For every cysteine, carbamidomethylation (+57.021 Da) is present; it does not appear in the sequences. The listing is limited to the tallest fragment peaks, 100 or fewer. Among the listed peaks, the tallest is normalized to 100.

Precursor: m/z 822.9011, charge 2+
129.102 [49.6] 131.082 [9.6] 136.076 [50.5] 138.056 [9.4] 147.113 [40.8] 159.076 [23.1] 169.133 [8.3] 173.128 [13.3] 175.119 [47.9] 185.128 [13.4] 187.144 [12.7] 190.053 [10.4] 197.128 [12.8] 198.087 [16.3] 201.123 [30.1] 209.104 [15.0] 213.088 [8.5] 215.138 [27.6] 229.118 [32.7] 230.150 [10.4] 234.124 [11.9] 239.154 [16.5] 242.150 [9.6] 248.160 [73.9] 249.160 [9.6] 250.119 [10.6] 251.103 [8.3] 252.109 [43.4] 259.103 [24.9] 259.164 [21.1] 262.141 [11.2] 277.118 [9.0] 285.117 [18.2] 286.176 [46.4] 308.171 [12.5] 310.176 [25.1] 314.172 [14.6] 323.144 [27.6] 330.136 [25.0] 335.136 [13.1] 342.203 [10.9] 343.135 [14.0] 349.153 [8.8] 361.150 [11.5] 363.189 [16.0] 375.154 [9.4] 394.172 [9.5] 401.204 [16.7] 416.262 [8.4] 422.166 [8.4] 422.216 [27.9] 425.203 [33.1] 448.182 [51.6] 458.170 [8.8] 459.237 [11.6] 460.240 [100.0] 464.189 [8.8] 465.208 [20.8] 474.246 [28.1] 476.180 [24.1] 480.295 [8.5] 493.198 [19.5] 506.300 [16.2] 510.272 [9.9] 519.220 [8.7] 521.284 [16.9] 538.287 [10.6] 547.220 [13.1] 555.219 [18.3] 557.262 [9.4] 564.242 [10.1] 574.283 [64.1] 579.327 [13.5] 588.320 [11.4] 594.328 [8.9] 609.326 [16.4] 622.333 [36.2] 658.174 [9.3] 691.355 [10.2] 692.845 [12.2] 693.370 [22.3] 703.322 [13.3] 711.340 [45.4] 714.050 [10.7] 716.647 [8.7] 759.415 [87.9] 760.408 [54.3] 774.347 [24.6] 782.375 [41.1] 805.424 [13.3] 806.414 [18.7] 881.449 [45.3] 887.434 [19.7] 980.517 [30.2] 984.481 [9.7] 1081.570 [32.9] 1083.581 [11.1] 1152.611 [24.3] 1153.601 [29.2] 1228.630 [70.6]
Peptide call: ASGNYATVVAHNPDTK (confidence 0.99)
Formula: C70H109N21O25 | Monoisotopic mass: 1643.7903 Da | Cleavages seen: 13 of 15 | Taxon: Schistosoma mansoni | Order not fixed by the main ion series: A1-S2, G3-N4
Annotated peaks: 147.113 y(1), 248.160 y(2), 363.189 y(3), 460.240 y(4), 574.283 y(5), 711.340 y(6), 782.375 y(7), 881.449 y(8), 980.517 y(9), 1081.570 y(10), 1152.611 y(11), 159.076 b(2), 330.136 b(4), 493.198 b(5), 564.242 b(6), 129.102 y(1)-H2O, 230.150 y(2)-H2O, 557.262 y(5)-NH3, 198.087 b(3)-H2O, 476.180 b(5)-NH3, 547.220 b(6)-NH3, 131.082 a(2), 465.208 a(5), 259.103 internal-SGN, 308.171 internal-VAH, 323.144 internal-AHN, 335.136 internal-GNY, 349.153 internal-NYA, 422.166 internal-SGNY, 422.216 internal-VAHN, 464.189 internal-HNPD, 136.076 immonium Y

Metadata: The material is from Schistosoma mansoni. Recorded for this sample: material: male head; time: adult, 45 days after mouse infection; sex: male. The peptides come from proteins digested with trypsin.